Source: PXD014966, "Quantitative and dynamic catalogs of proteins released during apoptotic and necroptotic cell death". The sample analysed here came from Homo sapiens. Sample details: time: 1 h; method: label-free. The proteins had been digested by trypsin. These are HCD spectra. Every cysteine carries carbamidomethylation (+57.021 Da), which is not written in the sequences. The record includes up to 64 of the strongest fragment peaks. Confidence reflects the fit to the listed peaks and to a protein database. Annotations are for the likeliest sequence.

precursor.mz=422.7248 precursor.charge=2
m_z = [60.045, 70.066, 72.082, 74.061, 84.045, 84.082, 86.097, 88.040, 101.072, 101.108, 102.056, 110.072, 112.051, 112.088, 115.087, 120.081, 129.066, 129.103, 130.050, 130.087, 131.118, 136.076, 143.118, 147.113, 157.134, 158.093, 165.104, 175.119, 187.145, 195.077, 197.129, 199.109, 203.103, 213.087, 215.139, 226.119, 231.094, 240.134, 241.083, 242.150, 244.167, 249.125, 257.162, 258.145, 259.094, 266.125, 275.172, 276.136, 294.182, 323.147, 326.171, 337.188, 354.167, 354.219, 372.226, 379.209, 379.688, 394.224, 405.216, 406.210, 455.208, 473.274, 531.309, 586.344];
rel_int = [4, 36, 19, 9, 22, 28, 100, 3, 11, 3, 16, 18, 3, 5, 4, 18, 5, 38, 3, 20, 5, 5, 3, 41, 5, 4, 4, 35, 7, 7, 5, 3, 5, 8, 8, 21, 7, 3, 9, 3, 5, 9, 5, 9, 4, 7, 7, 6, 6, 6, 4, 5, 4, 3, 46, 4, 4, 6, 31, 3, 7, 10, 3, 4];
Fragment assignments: {"y1 +K": 147.11, "y2 +Q": 275.17, "y3 +P": 372.23, "y4 +T": 473.27, "b2 +EE": 259.09, "y1-H2O": 129.10, "y1-NH3": 130.09, "y2-H2O": 257.16, "y2-NH3": 258.15, "b2-H2O": 241.08, "b3-H2O": 354.17, "a1": 102.06, "int. LT-CO": 187.15, "int. LT-H2O": 197.13, "int. TP": 199.11, "int. LT": 215.14, "int. PQ": 226.12, "imm(P)": 70.07, "imm(T)": 74.06, "imm(E-H2O)": 84.05, "imm(K-NH3)": 84.08, "imm(L/I)": 86.10, "imm(Q)": 101.07, "imm(K)": 101.11}
Assignment: EELTPQK
How sure: 0.99
Alternative assignments: none in contention
Modified residues: none; Molecular formula: C36H61N9O14; Monoisotopic mass: 843.4338 Da; Share of listed intensity explained: 62%; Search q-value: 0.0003; Measured neutral mass: 843.435 Da